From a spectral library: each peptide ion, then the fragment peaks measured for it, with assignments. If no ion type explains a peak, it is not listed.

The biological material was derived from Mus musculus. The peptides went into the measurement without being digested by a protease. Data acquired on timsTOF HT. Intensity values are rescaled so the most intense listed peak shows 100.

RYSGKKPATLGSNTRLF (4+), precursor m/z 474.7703
316.68 12 y5-H2O^2
320.17 18 b2
435.27 15 y3
444.75 12 b8^2
470.51 17 precursor-NH3^4
486.27 19 b9-H2O^2
495.29 100 b9^2
536.32 52 y4
580.34 41 b11^2
614.85 13 b12-H2O^2
623.86 21 b12^2
633.34 12 y5-NH3
650.37 48 y5
720.41 20 b6
737.39 50 y6
776.40 37 y7-H2O
777.39 47 y7-NH3
794.42 92 y7
Reliability: 0.99